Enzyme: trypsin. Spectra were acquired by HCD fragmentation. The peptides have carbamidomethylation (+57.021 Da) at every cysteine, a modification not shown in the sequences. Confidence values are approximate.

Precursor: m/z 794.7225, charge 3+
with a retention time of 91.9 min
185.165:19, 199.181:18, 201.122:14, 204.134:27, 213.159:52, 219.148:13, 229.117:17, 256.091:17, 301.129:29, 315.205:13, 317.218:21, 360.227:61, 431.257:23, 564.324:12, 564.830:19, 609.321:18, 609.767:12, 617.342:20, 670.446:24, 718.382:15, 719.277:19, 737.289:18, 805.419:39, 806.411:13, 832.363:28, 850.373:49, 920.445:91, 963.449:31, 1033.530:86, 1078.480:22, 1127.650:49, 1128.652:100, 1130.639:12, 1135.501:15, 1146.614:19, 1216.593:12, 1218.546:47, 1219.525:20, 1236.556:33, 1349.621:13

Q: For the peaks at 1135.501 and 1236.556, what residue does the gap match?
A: Delta = 101.055; match: threonine (T) (residue mass 101.048).

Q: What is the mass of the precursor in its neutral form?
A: Neutral mass = 3 × (m/z − 1.00728) = 2381.146 Da.

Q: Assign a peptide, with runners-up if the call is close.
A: YHYN[Deamidated]ASLLDGTLLDSTWNLGK, 0.99

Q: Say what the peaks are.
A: 920.445 y8; 1033.530 y9; 850.373 b7; 1218.546 b11-H2O; 805.419 y7; 1236.556 b11; 963.449 b8; 301.129 b2; 832.363 b7-H2O; 204.134 y2; 431.257 y4; 1078.480 b9; 317.218 y3; 1219.525 b11-NH3; 617.342 y5; 1146.614 y10; 719.277 b6-H2O; 737.289 b6; 229.117 int. LD; 718.382 y6; 1135.501 b10; 201.122 int. SL; 1349.621 b12

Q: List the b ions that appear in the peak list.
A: b2, b6, b7, b8, b9, b10, b11 and b12.